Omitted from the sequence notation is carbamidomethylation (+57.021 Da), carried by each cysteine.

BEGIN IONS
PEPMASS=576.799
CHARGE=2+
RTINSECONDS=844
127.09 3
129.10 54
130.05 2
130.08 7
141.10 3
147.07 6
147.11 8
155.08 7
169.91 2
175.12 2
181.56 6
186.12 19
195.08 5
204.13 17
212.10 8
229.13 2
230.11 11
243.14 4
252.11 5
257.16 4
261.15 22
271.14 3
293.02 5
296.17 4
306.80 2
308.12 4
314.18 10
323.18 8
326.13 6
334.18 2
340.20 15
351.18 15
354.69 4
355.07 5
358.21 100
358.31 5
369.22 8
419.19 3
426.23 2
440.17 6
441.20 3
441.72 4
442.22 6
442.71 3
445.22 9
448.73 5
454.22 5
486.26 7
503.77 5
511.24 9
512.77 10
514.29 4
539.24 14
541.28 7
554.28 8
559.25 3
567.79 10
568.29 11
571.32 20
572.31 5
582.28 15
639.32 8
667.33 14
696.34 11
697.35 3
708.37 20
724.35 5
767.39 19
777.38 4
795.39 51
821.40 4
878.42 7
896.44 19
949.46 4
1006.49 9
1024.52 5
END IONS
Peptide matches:
1) AGKGMHGGVPGGK | secure, 99%
Formula: C48H81N17O14S
Monoisotopic mass: 1151.5870 Da
Backbone bonds with an ion: 12 of 12
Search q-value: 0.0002
Source protein: Extracellular glycoprotein lacritin (LACRT, Q9GZZ8)
Protein's organism: Homo sapiens
Labelled peaks: 127.09 internal PG-CO; 129.10 y1-H2O; 130.08 y1-NH3; 147.11 y1; 155.08 internal PG; 186.12 y2-H2O; 195.08 internal HG; 204.13 y2; 212.10 internal PGG; 243.14 y3-H2O; 252.11 internal HGG; 257.16 b3; 261.15 y3; 296.17 b4-H2O; 314.18 b4; 326.13 internal GMH; 340.20 y4-H2O; 351.18 internal HGGV; 354.69 y8++; 358.21 y4; 445.22 b5; 448.73 y10++; 454.22 internal KGMH; 512.77 y11++; 514.29 y6; 541.28 y12++; 554.28 y7-NH3; 567.79 precursor-H2O++; 568.29 precursor-NH3++; 571.32 y7; 582.28 b6; 639.32 b7; 696.34 b8; 708.37 y8; 767.39 a9; 777.38 b9-H2O; 795.39 b9; 896.44 y10; 949.46 b11; 1006.49 b12; 1024.52 y11

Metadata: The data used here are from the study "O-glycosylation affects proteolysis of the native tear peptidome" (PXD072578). The sample is from Homo sapiens. Conditions of this sample: material: tear fluid; extract: endogenous peptides (10 kDa filtrate). Note that the peptides were measured with no protease digestion. Instrument used: Orbitrap Eclipse. Fragmentation used: HCD.